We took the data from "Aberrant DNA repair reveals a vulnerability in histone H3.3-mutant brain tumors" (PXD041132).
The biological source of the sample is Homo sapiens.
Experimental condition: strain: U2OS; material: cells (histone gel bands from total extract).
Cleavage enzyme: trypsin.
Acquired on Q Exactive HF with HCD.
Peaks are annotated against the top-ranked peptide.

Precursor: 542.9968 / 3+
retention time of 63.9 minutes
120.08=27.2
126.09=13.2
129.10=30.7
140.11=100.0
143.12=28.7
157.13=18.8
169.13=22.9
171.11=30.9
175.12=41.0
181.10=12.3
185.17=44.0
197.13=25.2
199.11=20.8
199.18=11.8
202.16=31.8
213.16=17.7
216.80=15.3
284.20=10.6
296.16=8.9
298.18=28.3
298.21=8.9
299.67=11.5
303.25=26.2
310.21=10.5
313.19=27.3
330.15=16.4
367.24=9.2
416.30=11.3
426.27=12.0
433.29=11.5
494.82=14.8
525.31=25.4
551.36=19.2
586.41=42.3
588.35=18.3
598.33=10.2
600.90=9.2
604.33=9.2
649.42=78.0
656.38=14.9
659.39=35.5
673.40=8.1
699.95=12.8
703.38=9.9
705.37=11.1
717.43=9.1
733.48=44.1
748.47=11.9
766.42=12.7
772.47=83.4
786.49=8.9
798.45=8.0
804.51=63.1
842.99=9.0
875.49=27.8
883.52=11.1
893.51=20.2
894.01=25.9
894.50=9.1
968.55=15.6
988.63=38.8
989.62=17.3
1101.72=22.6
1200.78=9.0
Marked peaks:
175.12: y1
416.30: y3
586.41: y5
733.48: y6
367.24: y6++
804.51: y7
988.63: y8
494.82: y8++
1101.72: y9
551.36: y9++
1200.78: y10
600.90: y10++
649.42: y11++
433.29: y11+++
699.95: y12++
748.47: y13++
330.15: b3
284.20: int(GIL)
296.16: int(PTP)
298.18: int(TPV)
310.21: int(PVI)
120.08: imm(F)
Putative IDs:
1) MPTPVIK(+56.03)AFGILKR 0.90
Formula: C77H131N19O17S | Calculated monoisotopic mass: 1625.9691 Da | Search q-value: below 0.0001 | Species: Homo sapiens | Order taken from the database: G10-I11, L12-K13